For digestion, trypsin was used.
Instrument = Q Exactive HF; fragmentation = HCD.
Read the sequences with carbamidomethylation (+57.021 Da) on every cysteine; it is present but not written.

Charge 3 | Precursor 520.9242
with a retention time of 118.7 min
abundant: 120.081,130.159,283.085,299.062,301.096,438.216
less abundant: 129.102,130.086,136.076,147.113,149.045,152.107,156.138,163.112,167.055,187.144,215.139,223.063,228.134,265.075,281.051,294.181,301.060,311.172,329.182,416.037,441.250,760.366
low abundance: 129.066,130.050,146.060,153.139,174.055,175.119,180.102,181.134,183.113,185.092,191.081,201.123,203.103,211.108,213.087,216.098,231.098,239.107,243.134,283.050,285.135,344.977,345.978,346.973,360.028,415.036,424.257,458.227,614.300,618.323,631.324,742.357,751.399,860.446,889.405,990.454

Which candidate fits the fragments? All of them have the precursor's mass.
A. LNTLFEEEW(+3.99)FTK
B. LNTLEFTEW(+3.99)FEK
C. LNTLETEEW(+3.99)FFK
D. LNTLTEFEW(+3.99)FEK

The answer is C. b and y ions with a match: 3 for A, 4 for B, 9 for C and 4 for D.

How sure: high
Annotated peaks:
120.081: immonium F
129.102: y1-H2O
130.086: y1-NH3
147.113: y1
211.108: b2-NH3
228.134: b2
294.181: y2
311.172: b3-H2O
329.182: b3
424.257: b4-H2O
441.250: y3
458.227: internal-NTLE
614.300: y4-NH3
631.324: y4
742.357: y5-H2O
760.366: y5
889.405: y6
990.454: y7